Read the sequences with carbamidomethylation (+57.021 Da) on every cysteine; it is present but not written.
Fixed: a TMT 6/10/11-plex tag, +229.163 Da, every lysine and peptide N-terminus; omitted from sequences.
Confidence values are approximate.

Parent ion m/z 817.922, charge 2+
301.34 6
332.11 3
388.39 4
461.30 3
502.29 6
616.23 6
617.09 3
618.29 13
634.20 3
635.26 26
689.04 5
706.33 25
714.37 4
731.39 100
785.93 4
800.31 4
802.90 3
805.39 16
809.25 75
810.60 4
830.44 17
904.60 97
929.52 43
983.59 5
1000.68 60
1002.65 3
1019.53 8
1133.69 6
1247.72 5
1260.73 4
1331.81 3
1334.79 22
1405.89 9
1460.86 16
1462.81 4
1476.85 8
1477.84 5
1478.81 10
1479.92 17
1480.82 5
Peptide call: ASNNDVVAPYAQ[Deamidated]R
Reliability: 0.99
Other possibilities: none
PTMs: deamidation on Q12 | Monoisotopic mass: 1633.8263 Da | Intensity explained: 87% | Species: Paratrimastix pyriformis | Measured neutral mass: 1633.829 Da | Residues whose order the peaks leave open: P9-Y10
Ion assignments: 301.34: b1+, 388.39: b2+, 502.29: b3+, 616.23: b4+, 617.09: b4+ iso1, 618.29: y5-NH3+, 635.26: y5+, 706.33: y6+, 714.37: b5-NH3+, 731.39: b5+, 805.39: y7+, 809.25: precursor-H2O++, 830.44: b6+, 904.60: y8+, 929.52: b7+, 983.59: b8-NH3+, 1000.68: b8+, 1002.65: y9-NH3+, 1019.53: y9+, 1133.69: y10+, 1247.72: y11+, 1260.73: b10+, 1331.81: b11+, 1334.79: y12+, 1460.86: b12+

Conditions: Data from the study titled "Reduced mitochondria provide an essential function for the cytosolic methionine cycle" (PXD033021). Biological source: Paratrimastix pyriformis. Sample conditions: material: cells; tmt channels: differential centrifugation subcellular fractions (LOPIT). Proteolysis was carried out with trypsin. Mass spectrometer: Orbitrap Fusion. Fragmentation method: CID. Fragments were measured at unit resolution, so match them within 0.5 m/z.